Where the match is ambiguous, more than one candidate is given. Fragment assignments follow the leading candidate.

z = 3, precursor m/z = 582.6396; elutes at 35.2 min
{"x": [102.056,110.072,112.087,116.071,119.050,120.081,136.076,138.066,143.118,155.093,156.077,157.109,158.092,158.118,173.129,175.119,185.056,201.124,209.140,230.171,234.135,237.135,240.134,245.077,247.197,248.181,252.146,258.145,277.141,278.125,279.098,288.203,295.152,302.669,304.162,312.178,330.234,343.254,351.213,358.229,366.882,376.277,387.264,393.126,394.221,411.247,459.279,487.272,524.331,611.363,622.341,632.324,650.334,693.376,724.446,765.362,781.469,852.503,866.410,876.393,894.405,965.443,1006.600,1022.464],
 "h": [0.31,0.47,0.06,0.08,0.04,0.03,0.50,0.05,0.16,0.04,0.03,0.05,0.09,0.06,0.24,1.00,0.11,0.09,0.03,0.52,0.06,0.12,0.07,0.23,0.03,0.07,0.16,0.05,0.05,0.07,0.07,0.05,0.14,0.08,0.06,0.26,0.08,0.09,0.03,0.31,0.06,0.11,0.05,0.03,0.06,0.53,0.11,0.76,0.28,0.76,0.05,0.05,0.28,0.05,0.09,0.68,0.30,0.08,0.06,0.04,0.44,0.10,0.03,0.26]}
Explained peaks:
y1 +R: 175.119
y2 +H: 312.178
y3 +V: 411.247
y4 +I: 524.331
y5 +S: 611.363
y6 +L: 724.446
y7 +G: 781.469
y8 +A: 852.503
b1 +(tmt)-Q: 358.229
b2 +E: 487.272
b3 +Y: 650.334
b4 +D: 765.362
b5 +E: 894.405
b6 +A: 965.443
b7 +G: 1022.464
y1-H2O: 157.109
y1-NH3: 158.092
y2-NH3: 295.152
y3-NH3: 394.221
b3-H2O: 632.324
b5-H2O: 876.393
a1: 330.234
a2: 459.279
a3: 622.341
a5: 866.410
int. LS-CO: 173.129
int. LS: 201.124
int. VH-CO: 209.140
int. VH: 237.135
int. GLS-H2O: 240.134
int. DE: 245.077
int. GLS: 258.145
int. YD: 279.098
imm. E: 102.056
imm. H: 110.072
imm. R-NH3: 112.087
imm. Y: 136.076
tag ion: 230.171
Best candidate: (tmt)-QEYDEAGLSIVHR, moderate, 75%

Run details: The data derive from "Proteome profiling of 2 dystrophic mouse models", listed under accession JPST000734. Biological source: Mus musculus. Proteins were subjected to digestion with trypsin. Peptides were fragmented with HCD and the spectra were recorded on Q Exactive.